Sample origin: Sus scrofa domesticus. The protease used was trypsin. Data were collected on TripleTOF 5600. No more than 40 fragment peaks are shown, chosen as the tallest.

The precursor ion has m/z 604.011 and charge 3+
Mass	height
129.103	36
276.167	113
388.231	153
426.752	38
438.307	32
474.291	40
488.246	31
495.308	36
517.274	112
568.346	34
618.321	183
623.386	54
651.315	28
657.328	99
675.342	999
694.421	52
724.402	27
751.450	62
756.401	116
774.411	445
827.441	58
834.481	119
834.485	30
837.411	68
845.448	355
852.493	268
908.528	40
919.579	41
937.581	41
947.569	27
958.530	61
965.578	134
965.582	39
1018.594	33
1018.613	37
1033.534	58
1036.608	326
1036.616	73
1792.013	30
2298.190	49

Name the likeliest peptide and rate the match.
KPVLGQAGTLAVGTEGGVR [firm, 99%]

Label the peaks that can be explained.
388.231: y(4)
517.274: y(5)
618.321: y(6)
675.342: y(7)
774.411: y(8)
845.448: y(9)
958.530: y(10)
438.307: b(4)
623.386: b(6)
694.421: b(7)
751.450: b(8)
852.493: b(9)
426.752: b(9)++
965.578: b(10)
1036.616: b(11)
568.346: b(12)++
657.328: y(7)-H2O
756.401: y(8)-H2O
827.441: y(9)-H2O
834.481: b(9)-H2O
947.569: b(10)-H2O
474.291: b(10)-H2O++
1018.613: b(11)-H2O
937.581: a(10)

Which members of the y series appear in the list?
y4, y5, y6, y7, y8, y9 and y10.

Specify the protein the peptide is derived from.
alpha-mannosidase (MAN2C1, A0A8D1EYP5), residues 750 to 768; the same sequence is also encoded elsewhere (other genes: 6).

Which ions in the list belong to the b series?
b4, b6, b7, b8, b9, b10, b11 and b12.